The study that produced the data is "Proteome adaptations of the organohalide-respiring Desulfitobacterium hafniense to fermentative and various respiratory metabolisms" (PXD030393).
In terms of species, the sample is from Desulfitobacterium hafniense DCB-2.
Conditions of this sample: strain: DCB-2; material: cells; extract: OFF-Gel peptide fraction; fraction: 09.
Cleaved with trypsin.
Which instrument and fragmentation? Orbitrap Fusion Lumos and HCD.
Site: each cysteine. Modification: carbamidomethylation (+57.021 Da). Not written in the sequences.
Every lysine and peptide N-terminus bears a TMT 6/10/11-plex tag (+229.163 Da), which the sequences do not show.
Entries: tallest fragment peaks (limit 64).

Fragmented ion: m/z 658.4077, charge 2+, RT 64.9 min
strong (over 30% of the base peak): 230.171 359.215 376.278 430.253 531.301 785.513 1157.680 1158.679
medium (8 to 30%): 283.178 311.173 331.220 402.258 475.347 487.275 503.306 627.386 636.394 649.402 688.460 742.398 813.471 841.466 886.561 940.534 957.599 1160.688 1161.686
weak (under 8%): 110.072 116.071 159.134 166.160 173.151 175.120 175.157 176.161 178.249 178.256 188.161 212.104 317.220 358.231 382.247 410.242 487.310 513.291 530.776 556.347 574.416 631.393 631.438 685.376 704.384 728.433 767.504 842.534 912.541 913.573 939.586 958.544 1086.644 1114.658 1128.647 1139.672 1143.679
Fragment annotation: internal PGG 212.104 | tag ion 230.171 | internal PGGV 311.173 | a1 331.220 | b1 359.215 | y1 376.278 | a2 402.258 | internal PGGVV 410.242 | b2 430.253 | y2 475.347 | a3 503.306 | b3-H2O 513.291 | b3 531.301 | y3 574.416 | y4 631.438 | parent-H2O^2 649.402 | b5 685.376 | y5 688.460 | b6 742.398 | y6 785.513 | a7 813.471 | b7 841.466 | y7 886.561 | a8 912.541 | y8-H2O 939.586 | b8 940.534 | y8 957.599
Shortlist:
* EATPGGVVK [very strong]
Modifications: only the fixed ones | Explained intensity: 71% | Bond coverage: 8 of 8 | Source protein: Large ribosomal subunit protein uL14 (rplN, B8G1X6) | Protein positions: 45-53 | Stretches of unproven order: none